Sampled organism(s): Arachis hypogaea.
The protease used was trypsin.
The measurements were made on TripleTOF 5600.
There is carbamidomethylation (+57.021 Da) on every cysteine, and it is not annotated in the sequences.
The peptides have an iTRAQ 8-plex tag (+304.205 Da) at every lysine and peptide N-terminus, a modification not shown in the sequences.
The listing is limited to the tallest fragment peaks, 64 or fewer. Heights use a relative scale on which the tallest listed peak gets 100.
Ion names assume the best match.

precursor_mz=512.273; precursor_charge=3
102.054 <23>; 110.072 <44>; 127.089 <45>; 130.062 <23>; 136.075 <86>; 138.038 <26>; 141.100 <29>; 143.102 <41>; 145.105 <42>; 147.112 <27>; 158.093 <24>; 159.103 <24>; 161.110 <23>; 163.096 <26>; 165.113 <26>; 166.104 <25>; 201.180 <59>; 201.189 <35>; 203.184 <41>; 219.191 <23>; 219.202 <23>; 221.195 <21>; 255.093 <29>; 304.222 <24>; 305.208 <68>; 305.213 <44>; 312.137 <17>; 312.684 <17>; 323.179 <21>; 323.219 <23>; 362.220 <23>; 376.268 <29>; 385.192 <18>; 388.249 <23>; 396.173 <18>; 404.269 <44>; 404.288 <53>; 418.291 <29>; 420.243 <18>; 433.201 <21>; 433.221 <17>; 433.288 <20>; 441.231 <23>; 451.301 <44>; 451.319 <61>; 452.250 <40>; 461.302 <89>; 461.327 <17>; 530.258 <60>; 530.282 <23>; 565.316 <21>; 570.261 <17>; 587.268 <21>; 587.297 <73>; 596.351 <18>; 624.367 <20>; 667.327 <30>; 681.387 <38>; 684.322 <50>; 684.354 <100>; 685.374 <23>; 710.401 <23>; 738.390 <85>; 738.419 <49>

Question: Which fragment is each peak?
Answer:
433.221 → y4
530.258 → y5 +P
587.297 → y6 +G
684.354 → y7 +P
404.288 → b1 +V
461.302 → b2 +G
624.367 → b3 +Y
681.387 → b4 +G
738.419 → b5 +G
158.093 → y1-NH3
570.261 → y6-NH3
667.327 → y7-NH3
136.075 → imm Y

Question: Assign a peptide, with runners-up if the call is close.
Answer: VGYGGIPGPSGNR
Estimated confidence: 0.99
Lower-ranked matches: none

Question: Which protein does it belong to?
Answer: Ras-related protein RABB1c (Ahy_A04g021041, A0A445DJI2), residues 187 to 199.

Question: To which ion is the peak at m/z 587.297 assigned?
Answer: m/z 587.297 is y6: the last 6 residues (GPSGNR), charge 1+.